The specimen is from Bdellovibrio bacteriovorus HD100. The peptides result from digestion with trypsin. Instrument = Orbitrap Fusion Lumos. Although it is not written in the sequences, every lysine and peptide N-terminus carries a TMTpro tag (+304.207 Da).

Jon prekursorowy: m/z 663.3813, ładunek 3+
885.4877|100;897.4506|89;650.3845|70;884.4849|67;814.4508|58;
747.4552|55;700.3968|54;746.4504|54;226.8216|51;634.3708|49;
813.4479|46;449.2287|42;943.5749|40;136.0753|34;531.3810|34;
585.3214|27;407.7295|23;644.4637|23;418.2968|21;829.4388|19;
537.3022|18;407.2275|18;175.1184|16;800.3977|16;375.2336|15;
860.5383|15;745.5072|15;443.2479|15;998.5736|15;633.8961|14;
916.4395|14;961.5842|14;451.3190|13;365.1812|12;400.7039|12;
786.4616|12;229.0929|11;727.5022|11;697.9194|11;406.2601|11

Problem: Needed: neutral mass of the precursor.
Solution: Subtract 1.00728 from the m/z and multiply the result by 3: 1987.122 Da.

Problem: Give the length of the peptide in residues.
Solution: 16 residues.

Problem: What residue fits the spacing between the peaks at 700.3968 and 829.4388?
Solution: The observed gap, 129.0420, agrees with the residue mass of glutamate (E), 129.0426.

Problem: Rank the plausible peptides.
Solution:
1) ILITAGGTQEPIDTVR	very strong, 99%

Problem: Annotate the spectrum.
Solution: 175.1184 (y1+), 375.2336 (y3+), 418.2968 (b1+), 531.3810 (b2+), 644.4637 (b3+), 700.3968 (y6+), 727.5022 (b4-H2O+), 745.5072 (b4+), 829.4388 (y7+)

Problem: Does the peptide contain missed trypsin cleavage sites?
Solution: None present.

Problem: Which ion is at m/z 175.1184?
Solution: Peak m/z 175.1184 -> y1+: the last residue (R), charge 1+.

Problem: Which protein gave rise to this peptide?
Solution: Coenzyme A biosynthesis bifunctional protein CoaBC (dfp, Q6MHI1), residues 194 to 209.

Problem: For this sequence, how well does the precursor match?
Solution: We calculate m/z 663.3831, so the error is -2.7 ppm.